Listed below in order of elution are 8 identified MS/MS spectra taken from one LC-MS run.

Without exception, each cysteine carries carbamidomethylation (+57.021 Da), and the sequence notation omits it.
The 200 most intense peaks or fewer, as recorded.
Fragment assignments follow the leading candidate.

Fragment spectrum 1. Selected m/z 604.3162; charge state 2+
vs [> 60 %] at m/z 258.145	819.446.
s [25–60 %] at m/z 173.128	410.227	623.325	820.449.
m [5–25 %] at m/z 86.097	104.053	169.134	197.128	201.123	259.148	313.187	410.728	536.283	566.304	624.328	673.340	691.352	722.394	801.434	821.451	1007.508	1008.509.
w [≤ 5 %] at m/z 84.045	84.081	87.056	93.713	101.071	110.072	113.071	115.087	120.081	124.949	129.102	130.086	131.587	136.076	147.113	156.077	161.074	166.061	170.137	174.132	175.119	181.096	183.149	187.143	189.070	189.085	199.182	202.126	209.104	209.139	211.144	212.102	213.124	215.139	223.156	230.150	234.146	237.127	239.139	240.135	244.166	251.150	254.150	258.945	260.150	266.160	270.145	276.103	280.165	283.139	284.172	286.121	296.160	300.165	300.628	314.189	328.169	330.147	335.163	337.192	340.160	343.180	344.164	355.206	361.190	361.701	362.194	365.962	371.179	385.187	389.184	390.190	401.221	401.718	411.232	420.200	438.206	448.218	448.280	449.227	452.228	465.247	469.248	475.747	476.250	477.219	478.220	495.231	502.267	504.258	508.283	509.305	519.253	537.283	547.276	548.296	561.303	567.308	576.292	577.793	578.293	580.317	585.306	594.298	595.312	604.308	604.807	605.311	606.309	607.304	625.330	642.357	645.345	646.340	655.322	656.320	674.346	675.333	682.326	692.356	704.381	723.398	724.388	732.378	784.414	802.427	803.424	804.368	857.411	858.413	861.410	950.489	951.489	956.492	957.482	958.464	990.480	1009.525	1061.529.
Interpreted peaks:
147.113: y1 +K
284.172: y2 +H
355.206: y3 +A
469.248: y4 +N
566.304: y5 +P
623.325: y6 +G
722.394: y7 +V
361.701: y7^2+
819.446: y8 +P
410.227: y8^2+
950.489: y9 +M
475.747: y9^2+
1007.508: y10 +G
504.258: y10^2+
201.123: b2 +SL
258.145: b3 +G
389.184: b4 +M
585.306: b6 +PV
1061.529: b11
129.102: y1-H2O
130.086: y1-NH3
266.160: y2-H2O
452.228: y4-NH3
802.427: y8-NH3
401.718: y8-NH3^2+
990.480: y10-NH3
240.135: b3-H2O
371.179: b4-H2O
173.128: a2
230.150: a3
361.190: a4
595.312: prec-H2O^2+
161.074: int GM-CO
169.134: int PV-CO
189.070: int GM
197.128: int PV
209.104: int AH
212.102: int PN
254.150: int PVG
283.139: int PNA
286.121: int GMP
328.169: int MPV
340.160: int GPNA
420.200: int PNAH
465.247: int PVGPN
536.283: int PVGPNA
84.081: imm K-NH3
86.097: imm L/I
87.056: imm N
104.053: imm M
110.072: imm H
170.137: int PV-CO M+1
174.132: a2 M+1
202.126: b2 M+1
259.148: b3 M+1
260.150: b3 M+2
362.194: a4 M+1
390.190: b4 M+1
410.728: y8^2+ M+1
411.232: y8^2+ M+2
476.250: y9^2+ M+1
537.283: int PVGPNA M+1
567.308: y5 M+1
624.328: y6 M+1
625.330: y6 M+2
723.398: y7 M+1
803.424: y8-NH3 M+1
820.449: y8 M+1
821.451: y8 M+2
951.489: y9 M+1
1008.509: y10 M+1
Shortlist:
1. SLGMPVGPNAHK - 99%

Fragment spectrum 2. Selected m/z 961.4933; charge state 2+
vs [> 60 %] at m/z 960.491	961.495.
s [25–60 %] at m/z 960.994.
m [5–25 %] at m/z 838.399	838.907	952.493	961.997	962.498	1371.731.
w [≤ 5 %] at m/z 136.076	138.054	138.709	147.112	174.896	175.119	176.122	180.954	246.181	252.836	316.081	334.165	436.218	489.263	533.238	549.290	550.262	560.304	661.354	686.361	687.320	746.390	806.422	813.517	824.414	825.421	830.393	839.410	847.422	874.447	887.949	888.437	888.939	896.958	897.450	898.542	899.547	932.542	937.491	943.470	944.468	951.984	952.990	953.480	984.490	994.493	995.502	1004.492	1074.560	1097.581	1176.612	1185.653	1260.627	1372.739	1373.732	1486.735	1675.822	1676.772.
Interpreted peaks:
147.112: y1 +K
246.181: y2 +V
489.263: y4 +QD
560.304: y5 +A
661.354: y6 +T
824.414: y7 +Y
937.491: y8 +I
1074.560: y9 +H
1371.731: y12 +PVT
686.361: y12^2+
896.958: y16^2+
436.218: b4
550.262: b5 +N
746.390: b7 +PV
847.422: b8 +T
984.490: b9 +H
1097.581: b10 +I
549.290: b10^2+
1260.627: b11 +Y
1675.822: b15
838.399: b15^2+
887.949: b16^2+ +V
888.437: y16-NH3^2+
533.238: b5-NH3
830.393: b8-NH3
951.984: prec-H2O^2+
952.493: prec-NH3^2+
960.994: prec^2+
136.076: imm Y
825.421: y7 M+1
838.907: b15^2+ M+1
839.410: b15^2+ M+2
888.939: y16-NH3^2+ M+1
952.990: prec-NH3^2+ M+1
961.495: prec^2+ M+1
961.997: prec^2+ M+2
962.498: prec^2+ M+3
1372.739: y12 M+1
1373.732: y12 M+2
Shortlist:
1. KGSYNPVTHIYTAQDVK selected as M+1 - 90%

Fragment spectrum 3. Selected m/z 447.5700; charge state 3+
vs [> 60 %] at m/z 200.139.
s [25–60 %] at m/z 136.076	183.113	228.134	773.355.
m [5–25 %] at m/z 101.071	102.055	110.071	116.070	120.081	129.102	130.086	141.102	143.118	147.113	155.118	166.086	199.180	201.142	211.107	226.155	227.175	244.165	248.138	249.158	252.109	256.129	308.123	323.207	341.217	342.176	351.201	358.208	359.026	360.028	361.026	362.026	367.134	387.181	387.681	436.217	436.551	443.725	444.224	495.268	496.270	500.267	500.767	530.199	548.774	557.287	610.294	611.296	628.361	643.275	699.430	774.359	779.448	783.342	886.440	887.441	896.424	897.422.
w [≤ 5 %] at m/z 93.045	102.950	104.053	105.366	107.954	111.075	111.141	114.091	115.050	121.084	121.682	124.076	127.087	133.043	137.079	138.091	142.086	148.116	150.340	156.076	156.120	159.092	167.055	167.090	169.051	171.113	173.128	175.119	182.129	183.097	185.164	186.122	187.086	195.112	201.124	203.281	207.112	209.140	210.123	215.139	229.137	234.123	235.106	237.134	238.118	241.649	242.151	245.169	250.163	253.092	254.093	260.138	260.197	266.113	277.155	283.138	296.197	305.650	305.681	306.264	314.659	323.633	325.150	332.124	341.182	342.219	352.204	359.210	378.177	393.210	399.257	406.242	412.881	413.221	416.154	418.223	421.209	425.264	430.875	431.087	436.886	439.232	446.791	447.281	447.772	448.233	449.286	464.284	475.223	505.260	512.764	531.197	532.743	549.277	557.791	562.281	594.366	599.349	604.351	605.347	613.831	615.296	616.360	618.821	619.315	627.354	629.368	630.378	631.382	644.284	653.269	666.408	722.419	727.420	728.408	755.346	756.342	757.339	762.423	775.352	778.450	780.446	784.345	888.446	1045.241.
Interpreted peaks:
147.113: y1 +K
244.165: y2 +P
358.208: y3 +N
495.268: y4 +H
248.138: y4^2+
610.294: y5 +D
305.650: y5^2+
773.355: y6 +Y
387.181: y6^2+
886.440: y7 +I
443.725: y7^2+
500.267: y8^2+ +L
557.287: y9^2+ +N
613.831: y10^2+ +L
228.134: b2 +NL
342.176: b3 +N
129.102: y1-H2O
130.086: y1-NH3
226.155: y2-H2O
341.182: y3-NH3
755.346: y6-H2O
378.177: y6-H2O^2+
548.774: y9-NH3^2+
210.123: b2-H2O
211.107: b2-NH3
325.150: b3-NH3
200.139: a2
199.180: int LI-CO
227.175: int LI
249.158: int IY-CO
252.109: int HN
253.092: int DH
277.155: int IY
341.217: int LNL
367.134: int DHN
416.154: int YDH
530.199: int YDHN
110.071: imm H
136.076: imm Y
111.075: imm H M+1
137.079: imm Y M+1
148.116: y1 M+1
201.142: a2 M+1
229.137: b2 M+1
245.169: y2 M+1
250.163: int IY-CO M+1
342.219: int LNL M+1
359.210: y3 M+1
387.681: y6^2+ M+1
444.224: y7^2+ M+1
496.270: y4 M+1
500.767: y8^2+ M+1
531.197: int YDHN M+1
549.277: y9-NH3^2+ M+1
557.791: y9^2+ M+1
611.296: y5 M+1
774.359: y6 M+1
887.441: y7 M+1
888.446: y7 M+2
Shortlist:
1. NLNLIYDHNPK - 99%

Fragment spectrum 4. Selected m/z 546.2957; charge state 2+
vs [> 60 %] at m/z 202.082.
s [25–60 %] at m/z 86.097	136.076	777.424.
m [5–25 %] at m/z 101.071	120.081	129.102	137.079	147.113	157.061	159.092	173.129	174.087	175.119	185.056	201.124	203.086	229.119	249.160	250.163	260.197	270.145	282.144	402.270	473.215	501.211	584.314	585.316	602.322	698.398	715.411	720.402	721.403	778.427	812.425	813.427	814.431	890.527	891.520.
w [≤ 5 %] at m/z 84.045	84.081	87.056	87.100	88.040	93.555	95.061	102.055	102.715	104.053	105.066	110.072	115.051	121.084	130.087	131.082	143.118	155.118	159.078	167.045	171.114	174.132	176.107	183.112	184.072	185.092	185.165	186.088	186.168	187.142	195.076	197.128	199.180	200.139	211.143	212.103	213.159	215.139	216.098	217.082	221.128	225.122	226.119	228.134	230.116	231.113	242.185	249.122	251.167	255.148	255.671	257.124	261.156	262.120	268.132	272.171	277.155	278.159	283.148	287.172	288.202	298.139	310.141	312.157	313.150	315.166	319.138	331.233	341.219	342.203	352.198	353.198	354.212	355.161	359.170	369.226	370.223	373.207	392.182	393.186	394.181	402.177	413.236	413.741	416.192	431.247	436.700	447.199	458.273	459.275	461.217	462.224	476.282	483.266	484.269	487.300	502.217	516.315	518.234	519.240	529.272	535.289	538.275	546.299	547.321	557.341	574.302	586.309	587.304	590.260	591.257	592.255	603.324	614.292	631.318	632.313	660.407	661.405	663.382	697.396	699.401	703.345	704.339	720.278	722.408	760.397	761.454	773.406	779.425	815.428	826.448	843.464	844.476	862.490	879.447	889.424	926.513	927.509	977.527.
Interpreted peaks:
147.113: y1 +K
260.197: y2 +I
331.233: y3 +A
402.270: y4 +A
516.315: y5 +N
663.382: y6 +F
720.402: y7 +G
777.424: y8 +G
202.082: b2 +SN
315.166: b3 +I
129.102: y1-H2O
130.087: y1-NH3
242.185: y2-H2O
760.397: y8-NH3
184.072: b2-H2O
185.056: b2-NH3
298.139: b3-NH3
355.161: b4-NH3
174.087: a2
287.172: a3
546.299: prec^2+
115.051: int GG
143.118: int IG-CO
171.114: int IG
186.088: int NA
200.139: int NI-CO
228.134: int NI
257.124: int NAA
262.120: int FN
319.138: int GFN
84.081: imm K-NH3
86.097: imm L/I
87.056: imm N
120.081: imm F
87.100: imm L/I M+1
121.084: imm F M+1
203.086: b2 M+1
721.403: y7 M+1
722.408: y7 M+2
778.427: y8 M+1
779.425: y8 M+2
Shortlist:
1. SNIGGFNAAIK - 99%
Looks chimeric with: YLDITNPPR (2+), giving y1 175.119, y2 272.171, b2 277.155, y3 369.226, b3 392.182, y4 483.266, y5 584.314, y6 697.396, y7 812.425

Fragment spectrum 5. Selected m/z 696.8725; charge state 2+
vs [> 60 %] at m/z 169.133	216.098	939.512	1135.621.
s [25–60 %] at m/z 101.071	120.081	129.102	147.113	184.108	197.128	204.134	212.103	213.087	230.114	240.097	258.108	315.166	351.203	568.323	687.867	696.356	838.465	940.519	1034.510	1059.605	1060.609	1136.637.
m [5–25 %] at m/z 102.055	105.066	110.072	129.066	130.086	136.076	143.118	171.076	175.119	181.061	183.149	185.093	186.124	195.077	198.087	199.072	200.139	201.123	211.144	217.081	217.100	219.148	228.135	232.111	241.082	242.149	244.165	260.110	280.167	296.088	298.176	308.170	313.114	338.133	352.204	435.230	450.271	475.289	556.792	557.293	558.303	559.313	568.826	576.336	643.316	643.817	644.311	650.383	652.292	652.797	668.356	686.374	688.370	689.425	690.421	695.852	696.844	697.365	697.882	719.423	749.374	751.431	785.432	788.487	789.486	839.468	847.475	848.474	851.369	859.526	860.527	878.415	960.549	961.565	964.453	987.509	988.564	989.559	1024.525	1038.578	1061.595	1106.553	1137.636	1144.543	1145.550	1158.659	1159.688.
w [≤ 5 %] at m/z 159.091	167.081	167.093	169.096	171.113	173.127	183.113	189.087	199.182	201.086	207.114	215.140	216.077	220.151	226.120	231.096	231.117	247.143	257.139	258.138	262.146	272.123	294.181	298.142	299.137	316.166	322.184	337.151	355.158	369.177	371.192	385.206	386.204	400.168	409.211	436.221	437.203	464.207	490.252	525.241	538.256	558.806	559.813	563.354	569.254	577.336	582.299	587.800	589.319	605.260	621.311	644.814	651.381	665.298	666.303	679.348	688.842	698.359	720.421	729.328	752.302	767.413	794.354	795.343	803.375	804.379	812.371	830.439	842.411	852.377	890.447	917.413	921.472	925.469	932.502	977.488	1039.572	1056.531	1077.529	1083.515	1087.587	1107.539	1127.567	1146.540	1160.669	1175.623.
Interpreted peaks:
147.113: y1 +K
204.134: y2 +G
351.203: y3 +F
450.271: y4 +V
563.354: y5 +L
650.383: y6 +S
751.431: y7 +T
838.465: y8 +S
939.512: y9 +T
1038.578: y10 +V
1135.621: y11 +P
568.323: y11^2+
258.108: b2 +QE
355.158: b3 +P
129.102: y1-H2O
130.086: y1-NH3
186.124: y2-H2O
559.313: y11-H2O^2+
240.097: b2-H2O
241.082: b2-NH3
337.151: b3-H2O
338.133: b3-NH3
436.221: b4-H2O
437.203: b4-NH3
538.256: b5-NH3
812.371: b8-H2O
925.469: b9-H2O
1024.525: b10-H2O
101.071: a1
230.114: a2
687.867: prec-H2O^2+
280.167: int PVT-H2O
298.176: int PVT
385.206: int PVTS
102.055: imm E
120.081: imm F
231.117: a2 M+1
352.204: y3 M+1
559.813: y11-H2O^2+ M+1
568.826: y11^2+ M+1
651.381: y6 M+1
688.370: prec-H2O^2+ M+1
839.468: y8 M+1
940.519: y9 M+1
Shortlist:
1. QEPVTSTSLVFGK - 99%

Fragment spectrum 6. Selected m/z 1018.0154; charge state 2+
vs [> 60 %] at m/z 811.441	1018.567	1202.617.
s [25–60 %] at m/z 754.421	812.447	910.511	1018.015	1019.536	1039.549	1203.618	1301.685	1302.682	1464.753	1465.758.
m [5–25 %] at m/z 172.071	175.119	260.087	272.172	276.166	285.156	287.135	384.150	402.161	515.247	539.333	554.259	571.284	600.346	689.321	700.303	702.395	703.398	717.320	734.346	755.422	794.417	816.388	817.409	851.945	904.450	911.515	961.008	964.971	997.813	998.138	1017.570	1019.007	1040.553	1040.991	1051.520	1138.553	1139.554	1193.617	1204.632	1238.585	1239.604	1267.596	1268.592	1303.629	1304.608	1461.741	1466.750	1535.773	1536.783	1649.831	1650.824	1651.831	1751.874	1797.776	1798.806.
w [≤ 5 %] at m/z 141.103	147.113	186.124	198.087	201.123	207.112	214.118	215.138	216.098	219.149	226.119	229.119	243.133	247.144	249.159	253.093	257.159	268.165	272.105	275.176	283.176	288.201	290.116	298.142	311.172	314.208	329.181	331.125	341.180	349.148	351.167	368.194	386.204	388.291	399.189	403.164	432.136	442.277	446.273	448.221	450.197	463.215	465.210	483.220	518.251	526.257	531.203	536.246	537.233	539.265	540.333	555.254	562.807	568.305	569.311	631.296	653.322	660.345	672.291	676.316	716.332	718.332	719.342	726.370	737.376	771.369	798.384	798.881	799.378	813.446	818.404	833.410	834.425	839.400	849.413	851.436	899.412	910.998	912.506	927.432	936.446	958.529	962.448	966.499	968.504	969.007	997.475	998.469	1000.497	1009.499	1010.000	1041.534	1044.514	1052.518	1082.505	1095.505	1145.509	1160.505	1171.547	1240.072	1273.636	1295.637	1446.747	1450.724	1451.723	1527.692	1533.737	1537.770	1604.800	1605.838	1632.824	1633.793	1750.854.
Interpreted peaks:
175.119: y1 +R
276.166: y2 +T
446.273: y4 +GI
600.346: y6 +PG
754.421: y8 +PG
811.441: y9 +G
910.511: y10 +V
1039.549: y11 +E
1202.617: y12 +Y
1301.685: y13 +V
1464.753: y14 +Y
1535.773: y15 +A
1649.831: y16 +N
172.071: b2 +GN
285.156: b3 +L
386.204: b4 +T
571.284: b6 +NA
734.346: b7 +Y
833.410: b8 +V
794.417: y9-NH3
1446.747: y14-H2O
368.194: b4-H2O
483.220: b5-NH3
554.259: b6-NH3
716.332: b7-H2O
717.320: b7-NH3
816.388: b8-NH3
257.159: a3
1009.499: prec-NH3^2+
1018.015: prec^2+
198.087: int TN-H2O
201.123: int EV-CO
215.138: int LT
216.098: int TN
229.119: int EV
287.135: int TNA
311.172: int VGPG
329.181: int NLT
349.148: int NAY
448.221: int NAYV
450.197: int TNAY
755.422: y8 M+1
812.447: y9 M+1
813.446: y9 M+2
911.515: y10 M+1
1010.000: prec-NH3^2+ M+1
1040.553: y11 M+1
1203.618: y12 M+1
1204.632: y12 M+2
1302.682: y13 M+1
1465.758: y14 M+1
1466.750: y14 M+2
1536.783: y15 M+1
1650.824: y16 M+1
1651.831: y16 M+2
Shortlist:
1. GNLTNAYVYEVGPGPGGITR - 99%

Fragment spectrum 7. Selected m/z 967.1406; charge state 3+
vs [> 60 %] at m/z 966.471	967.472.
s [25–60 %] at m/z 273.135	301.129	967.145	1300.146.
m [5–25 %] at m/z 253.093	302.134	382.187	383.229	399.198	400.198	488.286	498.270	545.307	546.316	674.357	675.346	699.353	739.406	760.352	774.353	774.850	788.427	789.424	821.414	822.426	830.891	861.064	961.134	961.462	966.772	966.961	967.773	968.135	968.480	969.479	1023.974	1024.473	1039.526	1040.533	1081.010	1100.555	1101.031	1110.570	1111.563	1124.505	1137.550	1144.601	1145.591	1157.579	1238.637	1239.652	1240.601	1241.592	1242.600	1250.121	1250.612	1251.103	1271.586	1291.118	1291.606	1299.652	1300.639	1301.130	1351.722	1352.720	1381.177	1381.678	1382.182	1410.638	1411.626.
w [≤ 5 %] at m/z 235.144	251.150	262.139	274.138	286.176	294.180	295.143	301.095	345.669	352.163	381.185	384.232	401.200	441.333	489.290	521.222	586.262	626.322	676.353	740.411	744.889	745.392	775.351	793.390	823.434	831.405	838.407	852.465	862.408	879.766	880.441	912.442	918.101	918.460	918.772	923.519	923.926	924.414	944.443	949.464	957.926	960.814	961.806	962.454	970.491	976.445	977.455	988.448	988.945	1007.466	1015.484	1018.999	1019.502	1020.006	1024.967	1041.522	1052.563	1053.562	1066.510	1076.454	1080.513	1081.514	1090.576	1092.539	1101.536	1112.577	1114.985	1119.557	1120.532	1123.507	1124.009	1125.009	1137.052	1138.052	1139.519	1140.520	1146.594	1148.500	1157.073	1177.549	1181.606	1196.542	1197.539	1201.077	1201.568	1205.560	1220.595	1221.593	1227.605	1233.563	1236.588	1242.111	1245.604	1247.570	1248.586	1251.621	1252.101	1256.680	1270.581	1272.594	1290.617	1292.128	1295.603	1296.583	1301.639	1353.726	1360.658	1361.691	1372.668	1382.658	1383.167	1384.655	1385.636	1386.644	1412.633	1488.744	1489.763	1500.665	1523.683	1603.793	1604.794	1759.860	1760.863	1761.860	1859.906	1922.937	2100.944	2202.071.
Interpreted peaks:
262.139: y2 +DK
399.198: y3 +H
498.270: y4 +V
626.322: y5 +Q
739.406: y6 +L
923.519: y8 +AI
1052.563: y9 +E
1181.606: y10 +E
1238.637: y11 +G
1351.722: y12 +L
744.889: y13^2+ +H
1603.793: y14 +D
880.441: y16^2+ +GV
1922.937: y17 +Y
1018.999: y18^2+ +N
1100.555: y19^2+ +Y
1157.073: y20^2+ +L
1221.593: y21^2+ +E
1250.121: y22^2+ +G
1299.652: y23^2+ +V
1381.177: y24^2+ +Y
301.129: b2 +HY
586.262: b5 +VGE
699.353: b6 +L
862.408: b7 +Y
976.445: b8 +N
1139.519: b9 +Y
1196.542: b10 +G
1295.603: b11 +V
1410.638: b12 +D
774.353: b13^2+ +H
830.891: b14^2+ +L
923.926: b16^2+ +GE
988.448: b17^2+ +E
1023.974: b18^2+ +A
1080.513: b19^2+ +I
1137.052: b20^2+ +L
1201.077: b21^2+ +Q
1250.612: b22^2+ +V
381.185: y3-H2O
793.390: y14-H2O^2+
1290.617: y23-H2O^2+
1291.118: y23-NH3^2+
1372.668: y24-NH3^2+
382.187: b3-H2O
1242.111: b22-NH3^2+
273.135: a2
960.814: prec-H2O^3+
961.134: prec-NH3^3+
251.150: int HL
253.093: int DH
352.163: int VDH
274.138: a2 M+1
302.134: b2 M+1
740.411: y6 M+1
745.392: y13^2+ M+1
774.850: b13^2+ M+1
775.351: b13^2+ M+2
961.462: prec-NH3^3+ M+1
977.455: b8 M+1
988.945: b17^2+ M+1
1019.502: y18^2+ M+1
1020.006: y18^2+ M+2
1024.473: b18^2+ M+1
1024.967: b18^2+ M+2
1053.562: y9 M+1
1081.010: b19^2+ M+1
1081.514: b19^2+ M+2
1137.550: b20^2+ M+1
1138.052: b20^2+ M+2
1140.520: b9 M+1
1157.579: y20^2+ M+1
1197.539: b10 M+1
1251.103: b22^2+ M+1
1300.146: y23^2+ M+1
1300.639: y23^2+ M+2
1301.130: y23^2+ M+3
1352.720: y12 M+1
1353.726: y12 M+2
1381.678: y24^2+ M+1
1382.182: y24^2+ M+2
1604.794: y14 M+1
Shortlist:
1. HYVGELYNYGVDHLGEEAILQVHDK selected as M+1 - 90%

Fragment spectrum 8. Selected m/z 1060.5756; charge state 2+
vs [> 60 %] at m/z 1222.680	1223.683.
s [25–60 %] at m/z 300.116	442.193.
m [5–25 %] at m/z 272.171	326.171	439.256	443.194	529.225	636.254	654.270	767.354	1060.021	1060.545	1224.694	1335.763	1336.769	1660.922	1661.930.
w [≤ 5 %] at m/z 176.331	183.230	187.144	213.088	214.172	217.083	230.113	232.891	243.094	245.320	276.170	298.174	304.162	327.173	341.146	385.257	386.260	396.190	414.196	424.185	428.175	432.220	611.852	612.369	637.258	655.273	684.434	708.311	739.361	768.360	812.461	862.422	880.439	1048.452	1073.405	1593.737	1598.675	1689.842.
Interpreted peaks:
272.171: y2 +PR
385.257: y3 +L
812.461: y7
1222.680: y11
1335.763: y12 +L
1660.922: y15 +PDL
230.113: b2 +QT
213.088: b2-NH3
341.146: b3-NH3
442.193: b4-NH3
654.270: b6-NH3
767.354: b7-NH3
880.439: b8-NH3
326.171: int PDL
439.256: int PDLL
327.173: int PDL M+1
443.194: b4-NH3 M+1
655.273: b6-NH3 M+1
768.360: b7-NH3 M+1
1223.683: y11 M+1
1224.694: y11 M+2
1336.769: y12 M+1
1661.930: y15 M+1
Shortlist:
1. QTQTPDLLPEALEAQVLPR selected as M+1 - 90%

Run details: Derived from Homo sapiens. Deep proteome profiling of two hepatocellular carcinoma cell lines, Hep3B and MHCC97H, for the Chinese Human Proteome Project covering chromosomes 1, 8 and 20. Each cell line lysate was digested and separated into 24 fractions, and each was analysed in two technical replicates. Sample conditions: run type: fraction series; strain: Hep3B; material: cells; health: hepatocellular carcinoma; method: Q Exactive, data-dependent LC-MS/MS; fraction: fraction 6. Fragmented using HCD.